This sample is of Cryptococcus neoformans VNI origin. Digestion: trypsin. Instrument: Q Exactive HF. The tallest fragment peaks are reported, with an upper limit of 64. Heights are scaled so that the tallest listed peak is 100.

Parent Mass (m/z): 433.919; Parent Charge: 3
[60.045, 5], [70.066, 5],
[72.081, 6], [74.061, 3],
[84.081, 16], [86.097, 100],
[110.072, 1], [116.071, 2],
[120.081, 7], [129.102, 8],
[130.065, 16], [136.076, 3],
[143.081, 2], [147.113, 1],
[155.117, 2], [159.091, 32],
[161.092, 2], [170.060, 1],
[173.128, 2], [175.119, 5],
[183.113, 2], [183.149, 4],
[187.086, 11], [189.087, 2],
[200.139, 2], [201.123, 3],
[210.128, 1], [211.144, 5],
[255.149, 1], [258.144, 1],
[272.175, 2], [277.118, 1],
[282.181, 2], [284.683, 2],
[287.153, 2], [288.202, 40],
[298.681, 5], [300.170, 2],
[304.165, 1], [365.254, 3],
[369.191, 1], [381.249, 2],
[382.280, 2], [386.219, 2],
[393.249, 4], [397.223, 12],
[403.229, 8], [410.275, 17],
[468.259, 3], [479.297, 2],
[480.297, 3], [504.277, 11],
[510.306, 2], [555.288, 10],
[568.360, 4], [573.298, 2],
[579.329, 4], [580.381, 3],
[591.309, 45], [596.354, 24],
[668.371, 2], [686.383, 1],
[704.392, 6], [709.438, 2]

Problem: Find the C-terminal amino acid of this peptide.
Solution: Arginine (R).

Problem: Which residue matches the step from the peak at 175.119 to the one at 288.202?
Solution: The separation is 113.083, consistent with leucine or isoleucine (L/I) at residue mass 113.084.

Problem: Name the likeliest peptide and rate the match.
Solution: KAPIWLSTDLR (very high, 99%)

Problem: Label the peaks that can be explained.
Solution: 175.119: y1 | 288.202: y2 | 403.229: y3 | 504.277: y4 | 591.309: y5 | 704.392: y6 | 200.139: b2 | 410.275: b4 | 596.354: b5 | 298.681: b5 2+ | 709.438: b6 | 573.298: y5-H2O | 287.153: y5-H2O 2+ | 686.383: y6-H2O | 183.113: b2-NH3 | 393.249: b4-NH3 | 579.329: b5-NH3 | 382.280: a4 | 568.360: a5 | 161.092: internal ST-CO | 173.128: internal LS-CO | 183.149: internal PI-CO | 189.087: internal ST | 201.123: internal LS | 211.144: internal PI | 272.175: internal IW-CO | 282.181: internal API | 300.170: internal IW | 397.223: internal PIW | 468.259: internal APIW | 510.306: internal PIWL | 60.045: imm. S | 70.066: imm. P | 74.061: imm. T | 84.081: imm. K-NH3 | 86.097: imm. L/I | 159.091: imm. W

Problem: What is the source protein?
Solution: 2-isopropylmalate synthase (CNAG_05496, J9VZR6), residues 31 to 41.

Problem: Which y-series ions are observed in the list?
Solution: y1, y2, y3, y4, y5 and y6.

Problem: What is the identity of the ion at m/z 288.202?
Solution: You are looking at y2 at m/z 288.202, which corresponds to the last 2 residues (LR), charge 1+.

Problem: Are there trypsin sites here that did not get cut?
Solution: 1, on the C-terminal side of K1.